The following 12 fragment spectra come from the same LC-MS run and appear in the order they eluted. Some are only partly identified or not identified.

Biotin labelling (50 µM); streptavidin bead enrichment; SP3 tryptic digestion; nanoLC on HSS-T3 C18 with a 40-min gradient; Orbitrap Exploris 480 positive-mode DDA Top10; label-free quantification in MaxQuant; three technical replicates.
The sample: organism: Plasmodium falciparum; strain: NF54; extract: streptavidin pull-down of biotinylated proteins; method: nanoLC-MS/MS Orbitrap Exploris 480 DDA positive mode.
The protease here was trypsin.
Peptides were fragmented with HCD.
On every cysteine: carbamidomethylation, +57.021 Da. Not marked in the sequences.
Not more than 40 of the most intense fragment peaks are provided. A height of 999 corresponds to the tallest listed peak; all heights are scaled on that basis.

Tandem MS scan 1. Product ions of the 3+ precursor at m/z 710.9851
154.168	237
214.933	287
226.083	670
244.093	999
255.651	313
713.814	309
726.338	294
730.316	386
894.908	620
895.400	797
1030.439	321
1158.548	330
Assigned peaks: 226.08 (b2-H2O+), 244.09 (b2+), 730.32 (y13++), 1030.44 (y9+)
Sequences that fit:
  ENVTDIDADKGSNNHMNEK (0.90)
PTMs: none; Molecular formula: C84H135N27O36S; Bond coverage: 3 of 18; Order not shown by the fragments: E1-N2, V3-I6, D7-K10, G11-K19

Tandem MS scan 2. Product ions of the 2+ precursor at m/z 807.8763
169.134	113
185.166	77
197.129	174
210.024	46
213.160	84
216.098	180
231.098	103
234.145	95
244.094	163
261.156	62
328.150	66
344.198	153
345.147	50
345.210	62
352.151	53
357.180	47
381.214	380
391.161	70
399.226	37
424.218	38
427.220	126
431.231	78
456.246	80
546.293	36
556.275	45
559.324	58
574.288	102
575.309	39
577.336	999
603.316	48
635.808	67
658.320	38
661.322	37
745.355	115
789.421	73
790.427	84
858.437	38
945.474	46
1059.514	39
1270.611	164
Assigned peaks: 216.10 (b2+), 261.16 (y2+), 424.22 (y3+), 635.81 (y11++), 658.32 (y5+), 745.36 (y6+), 858.44 (y7+), 945.47 (y8+), 1059.51 (y9+), 1270.61 (y11+)
Sequences that fit:
  TNEPNNSISSFYNK (0.99)
PTMs: none; Molecular formula: C69H103N19O26; Bond coverage: 9 of 13; Order not shown by the fragments: T1-N2, P4-N5, S10-F11, N13-K14

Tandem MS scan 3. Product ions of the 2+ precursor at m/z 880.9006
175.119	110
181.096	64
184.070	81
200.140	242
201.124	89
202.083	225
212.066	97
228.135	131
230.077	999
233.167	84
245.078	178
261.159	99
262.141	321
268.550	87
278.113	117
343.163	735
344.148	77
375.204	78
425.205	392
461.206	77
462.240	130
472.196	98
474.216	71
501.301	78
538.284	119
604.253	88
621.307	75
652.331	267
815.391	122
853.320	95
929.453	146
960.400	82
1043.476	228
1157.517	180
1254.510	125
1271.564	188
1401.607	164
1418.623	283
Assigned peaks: 200.14 (int(NI-CO)), 202.08 (a2+), 212.07 (b2-H2O+), 228.14 (int(NI)), 230.08 (b2+), 233.17 (int(IF-CO)), 261.16 (int(IF)), 262.14 (y2+), 278.11 (int(NY)), 343.16 (b3+), 375.20 (int(IFN)), 425.21 (y3+), 538.28 (y4+), 652.33 (y5+), 815.39 (y6+), 929.45 (y7+), 1043.48 (y8+), 1157.52 (y9+), 1271.56 (y10+), 1401.61 (y11-NH3+), 1418.62 (y11+)
Sequences that fit:
  NDIFNNNNYNIYDK (0.99)
PTMs: none; Molecular formula: C77H109N21O27; Bond coverage: 11 of 13; Order not shown by the fragments: N1-D2, D13-K14

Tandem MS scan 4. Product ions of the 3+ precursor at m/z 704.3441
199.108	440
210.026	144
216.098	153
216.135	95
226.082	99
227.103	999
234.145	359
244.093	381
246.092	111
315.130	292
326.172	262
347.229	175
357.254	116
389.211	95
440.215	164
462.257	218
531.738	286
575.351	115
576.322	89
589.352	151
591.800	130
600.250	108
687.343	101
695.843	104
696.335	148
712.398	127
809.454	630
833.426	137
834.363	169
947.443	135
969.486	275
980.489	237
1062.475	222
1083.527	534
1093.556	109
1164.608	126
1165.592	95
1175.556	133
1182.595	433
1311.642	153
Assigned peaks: 246.09 (b2+), 389.21 (y3+)
Sequences that fit:
  MNEQMETLDKFEIINQK (0.60)
  anything else (0.40)

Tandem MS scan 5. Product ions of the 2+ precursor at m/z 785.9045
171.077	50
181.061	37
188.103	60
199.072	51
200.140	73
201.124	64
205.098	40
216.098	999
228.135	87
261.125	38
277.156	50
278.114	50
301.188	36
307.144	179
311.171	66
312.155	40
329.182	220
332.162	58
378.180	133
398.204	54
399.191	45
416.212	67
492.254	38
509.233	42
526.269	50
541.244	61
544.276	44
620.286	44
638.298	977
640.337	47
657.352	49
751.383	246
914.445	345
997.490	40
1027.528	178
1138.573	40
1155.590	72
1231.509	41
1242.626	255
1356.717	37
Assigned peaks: 188.10 (a2+), 199.07 (b2-NH3+), 200.14 (int(NI-CO)), 201.12 (int(IS)), 216.10 (b2+), 228.14 (int(NI)), 261.13 (int(PY)), 277.16 (int(IY)), 301.19 (a3+), 307.14 (y2+), 311.17 (b3-H2O+), 312.16 (b3-NH3+), 329.18 (b3+), 332.16 (int(PYA)), 378.18 (y3+), 398.20 (b4-H2O+), 399.19 (b4-NH3+), 416.21 (b4+), 526.27 (b5-H2O+), 541.24 (y4+), 544.28 (b5+), 638.30 (y5+), 640.34 (b6-NH3+), 657.35 (b6+), 751.38 (y6+), 914.45 (y7+), 1027.53 (y8+), 1138.57 (y9-NH3+), 1155.59 (y9+), 1242.63 (y10+)
Sequences that fit:
  TNISQIYLPYACK (0.99)
PTMs: only the fixed ones; Molecular formula: C71H111N17O21S; Bond coverage: 10 of 12; Order not shown by the fragments: T1-N2, C12-K13

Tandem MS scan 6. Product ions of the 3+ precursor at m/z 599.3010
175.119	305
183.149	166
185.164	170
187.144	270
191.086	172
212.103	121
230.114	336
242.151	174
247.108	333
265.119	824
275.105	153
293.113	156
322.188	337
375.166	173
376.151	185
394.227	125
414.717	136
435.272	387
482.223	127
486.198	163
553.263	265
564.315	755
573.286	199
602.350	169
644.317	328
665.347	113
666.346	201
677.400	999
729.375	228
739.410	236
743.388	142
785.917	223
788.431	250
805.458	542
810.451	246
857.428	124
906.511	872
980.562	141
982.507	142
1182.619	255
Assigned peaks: 482.22 (y4+), 553.26 (y5+), 644.32 (b5+), 666.35 (y6+), 743.39 (b6+), 857.43 (b7+)
Sequences that fit:
  RNPFEVNCLIAGYDK (0.90)
PTMs: only the fixed ones; Molecular formula: C79H122N22O24S; Bond coverage: 6 of 14; Order not shown by the fragments: R1-E5, C8-L9, G12-K15
Probably co-isolated: EYTQLEIFR, 2+, precursor 599.81. Ions: 175.12 (y1+), 293.11 (b2+), 322.19 (y2+), 435.27 (y3+), 564.32 (y4+), 677.40 (y5+), 805.46 (y6+), 906.51 (y7+)

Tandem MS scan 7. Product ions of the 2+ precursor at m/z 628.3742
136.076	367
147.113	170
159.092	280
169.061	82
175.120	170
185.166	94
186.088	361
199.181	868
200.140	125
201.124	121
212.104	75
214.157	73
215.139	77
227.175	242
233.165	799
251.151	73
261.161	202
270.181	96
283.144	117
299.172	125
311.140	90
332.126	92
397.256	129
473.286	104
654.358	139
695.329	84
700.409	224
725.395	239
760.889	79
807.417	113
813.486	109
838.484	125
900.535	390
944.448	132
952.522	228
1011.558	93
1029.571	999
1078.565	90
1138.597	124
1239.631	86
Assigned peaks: 175.12 (y1+), 199.18 (a2+), 227.18 (b2+), 299.17 (int(LNA)), 473.29 (y4+), 700.41 (y6+), 813.49 (y7+), 900.54 (y8+), 1011.56 (y9-H2O+), 1029.57 (y9+)
Sequences that fit:
  IIESLNLNALR (0.99)
PTMs: none; Molecular formula: C55H98N16O17; Bond coverage: 6 of 10; Order not shown by the fragments: N6-L7, N8-L10
Probably co-isolated: FIGQISTWNLAEQHLK, 3+, precursor 629.01. Ions: 147.11 (y1+), 261.16 (b2+), 397.26 (y3+), 654.36 (y5+), 725.40 (y6+), 838.48 (y7+), 952.52 (y8+), 1138.60 (y9+)

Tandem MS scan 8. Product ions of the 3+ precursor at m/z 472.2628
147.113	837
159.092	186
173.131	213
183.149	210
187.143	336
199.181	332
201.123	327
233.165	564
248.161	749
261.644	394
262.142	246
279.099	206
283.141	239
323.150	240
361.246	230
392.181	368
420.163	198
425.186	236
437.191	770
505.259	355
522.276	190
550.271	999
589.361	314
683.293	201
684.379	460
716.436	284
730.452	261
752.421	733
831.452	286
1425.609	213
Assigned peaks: 147.11 (y1+), 248.16 (y2+), 279.10 (int(YD)), 323.15 (b3+), 361.25 (y3+), 392.18 (int(LYD)), 420.16 (b4-NH3+), 437.19 (b4+), 522.28 (a5+), 550.27 (b5+), 589.36 (y5+), 752.42 (y6+)
Sequences that fit:
  NAHNILYDIITK (0.99)
PTMs: none; Molecular formula: C64H103N17O19; Bond coverage: 8 of 11; Order not shown by the fragments: N1-H3, D8-I9

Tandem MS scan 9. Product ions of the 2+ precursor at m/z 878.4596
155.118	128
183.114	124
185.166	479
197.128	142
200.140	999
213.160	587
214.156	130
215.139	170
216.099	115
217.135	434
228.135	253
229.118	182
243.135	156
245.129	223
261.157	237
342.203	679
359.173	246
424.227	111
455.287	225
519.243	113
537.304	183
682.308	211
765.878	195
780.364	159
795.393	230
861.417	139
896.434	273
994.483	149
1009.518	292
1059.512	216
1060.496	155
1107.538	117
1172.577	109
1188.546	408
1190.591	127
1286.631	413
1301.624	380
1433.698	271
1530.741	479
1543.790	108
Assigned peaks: 185.17 (a2+), 213.16 (b2+), 342.20 (b3+), 455.29 (b4+), 519.24 (y4+), 682.31 (y5+), 795.39 (y6+), 896.43 (y7+), 1059.51 (y8+), 1188.55 (y9+), 1301.62 (y10+)
Sequences that fit:
  IVEILEYTIYNEEK (0.99)
PTMs: none; Molecular formula: C81H126N16O27; Bond coverage: 9 of 13; Order not shown by the fragments: I1-V2, N11-K14

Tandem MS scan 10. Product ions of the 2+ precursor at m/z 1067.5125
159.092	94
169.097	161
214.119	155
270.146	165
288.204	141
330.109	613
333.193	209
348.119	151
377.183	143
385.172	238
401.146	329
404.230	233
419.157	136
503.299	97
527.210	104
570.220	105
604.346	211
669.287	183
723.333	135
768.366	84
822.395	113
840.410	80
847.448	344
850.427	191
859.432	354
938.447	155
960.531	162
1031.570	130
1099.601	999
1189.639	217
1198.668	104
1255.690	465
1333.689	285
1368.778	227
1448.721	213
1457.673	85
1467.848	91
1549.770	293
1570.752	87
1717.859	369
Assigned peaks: 159.09 (imm W), 288.20 (y2+), 938.45 (y7+), 1457.67 (y11+), 1570.75 (y12+)
Sequences that fit:
  ITDAYLDQYLWYEGDLR (0.90)
PTMs: none; Molecular formula: C99H140N22O31; Bond coverage: 4 of 16; Order not shown by the fragments: I1-Y5, D7-L10, W11-D15, L16-R17

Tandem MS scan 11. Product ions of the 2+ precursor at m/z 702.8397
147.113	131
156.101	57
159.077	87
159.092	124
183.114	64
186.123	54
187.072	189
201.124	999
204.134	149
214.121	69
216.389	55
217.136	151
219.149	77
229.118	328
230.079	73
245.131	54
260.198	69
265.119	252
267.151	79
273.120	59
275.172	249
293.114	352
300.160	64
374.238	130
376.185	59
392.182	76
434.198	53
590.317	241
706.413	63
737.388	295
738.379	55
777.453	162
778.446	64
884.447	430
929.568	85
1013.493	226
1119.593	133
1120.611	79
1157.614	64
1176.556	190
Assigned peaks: 147.11 (y1+), 186.12 (y2-H2O+), 201.12 (a2+), 204.13 (y2+), 229.12 (b2+), 265.12 (int(YE-CO)), 275.17 (y3+), 293.11 (int(YE)), 374.24 (y4+), 392.18 (b3+), 590.32 (y6+), 737.39 (y7+), 884.45 (y8+), 1013.49 (y9+), 1176.56 (y10+)
Sequences that fit:
  DIYEFFSEVAGK (0.99)
PTMs: none; Molecular formula: C66H93N13O21; Bond coverage: 9 of 11; Order not shown by the fragments: D1-I2, S7-E8

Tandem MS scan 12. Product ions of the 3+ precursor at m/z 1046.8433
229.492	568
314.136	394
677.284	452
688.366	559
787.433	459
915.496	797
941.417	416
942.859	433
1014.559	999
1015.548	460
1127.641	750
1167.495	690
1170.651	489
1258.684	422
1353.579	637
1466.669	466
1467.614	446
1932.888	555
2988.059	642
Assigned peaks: 677.28 (b11++), 688.37 (y6+), 787.43 (y7+), 915.50 (y8+), 1014.56 (y9+), 1127.64 (y10+), 1167.50 (b10+), 1258.68 (y11+), 1353.58 (b11+), 1466.67 (b12+)
Sequences that fit:
  HSNLIDENDEWIAEDVMLVQVGDILDR (0.90)
PTMs: none; Molecular formula: C135H212N36O48S; Bond coverage: 9 of 26; Order not shown by the fragments: H1-E10, A13-V16, G22-R27